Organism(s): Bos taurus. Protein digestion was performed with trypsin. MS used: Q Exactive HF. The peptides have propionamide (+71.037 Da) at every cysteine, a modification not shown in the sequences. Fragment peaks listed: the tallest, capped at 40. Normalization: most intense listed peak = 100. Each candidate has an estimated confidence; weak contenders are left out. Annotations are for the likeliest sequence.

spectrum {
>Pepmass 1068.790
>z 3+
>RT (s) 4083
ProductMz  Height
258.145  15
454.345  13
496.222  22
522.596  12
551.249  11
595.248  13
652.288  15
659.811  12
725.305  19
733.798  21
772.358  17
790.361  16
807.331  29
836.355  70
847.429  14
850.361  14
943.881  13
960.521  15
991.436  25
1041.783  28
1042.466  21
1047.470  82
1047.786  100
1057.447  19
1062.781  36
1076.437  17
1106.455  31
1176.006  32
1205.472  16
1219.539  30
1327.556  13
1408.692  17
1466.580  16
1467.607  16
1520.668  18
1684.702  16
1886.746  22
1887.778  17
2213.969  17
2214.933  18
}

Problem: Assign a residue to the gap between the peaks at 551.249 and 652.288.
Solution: The gap equals 101.039 and corresponds to threonine (T), which has a residue mass of 101.048.

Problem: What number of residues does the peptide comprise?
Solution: Residue count: 25.

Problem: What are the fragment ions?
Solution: 836.355 is y6-H2O, 1062.781 is precursor-H2O^3, 1176.006 is b19^2, 1106.455 is y8, 1219.539 is y9, 807.331 is b12^2, 991.436 is y7, 1886.746 is b15, 496.222 is y7^2, 733.798 is b11^2, 1520.668 is y12, 1076.437 is b8, 2213.969 is b18, 1205.472 is b9, 1466.580 is b11, 1684.702 is b13, 258.145 is y2-H2O, 652.288 is y5, 850.361 is b6, 1327.556 is b21^2, 943.881 is b15^2, 659.811 is y10^2, 551.249 is y4

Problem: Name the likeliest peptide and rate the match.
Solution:
1) WNDYDRPEEFNFASDVLDHW(+15.99)TQM(+15.99)EK [fairly confident]

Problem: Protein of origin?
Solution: Acyl-coenzyme A synthetase ACSM1, mitochondrial (ACSM1, Q9BEA2), residues 40 to 64.

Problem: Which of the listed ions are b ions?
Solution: b6, b8, b9, b11, b12, b13, b15, b18, b19 and b21.

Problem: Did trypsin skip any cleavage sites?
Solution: No missed sites.